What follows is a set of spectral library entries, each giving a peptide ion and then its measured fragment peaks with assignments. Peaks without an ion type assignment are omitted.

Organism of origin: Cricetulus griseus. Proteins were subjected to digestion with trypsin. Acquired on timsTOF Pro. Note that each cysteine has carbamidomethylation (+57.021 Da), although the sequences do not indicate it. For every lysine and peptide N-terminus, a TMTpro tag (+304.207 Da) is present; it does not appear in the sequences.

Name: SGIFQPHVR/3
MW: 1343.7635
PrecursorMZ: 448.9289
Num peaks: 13
110.073 996 imm. H
120.081 999 imm. F
274.191 34 y_2
364.250 29 a_1
392.248 126 b_1
411.252 95 y_3
421.273 22 a_2
431.256 45 b_2-H2O
491.269 59 y_4-NH3
508.296 102 y_4
534.356 138 a_3
562.350 91 b_3
619.329 94 y_5-NH3
Match probability: 95%

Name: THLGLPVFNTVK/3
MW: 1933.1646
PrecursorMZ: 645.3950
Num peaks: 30
110.072 863 imm. H
120.082 344 imm. F
305.215 57 tag ion
317.214 46 y_3-H2O^2+
328.708 56 b_3^2+
344.198 30 PVF internal
378.267 31 a_1
406.262 263 b_1
451.320 341 y_1
497.313 46 y_6-H2O^2+
515.325 280 a_2
525.312 50 b_2-H2O
543.318 697 b_2
550.388 232 y_2
628.411 94 a_3
651.432 254 y_3
656.406 183 b_3
695.416 35 b_4-H2O
713.425 999 b_4
747.465 33 y_4-H2O
748.454 78 y_4-NH3
765.479 231 y_4
798.514 489 a_5
826.509 581 b_5
895.521 79 y_5-NH3
912.545 217 y_5
923.555 91 b_6
1011.620 32 y_6
1022.631 85 b_7
1108.674 52 y_7
Match probability: 99%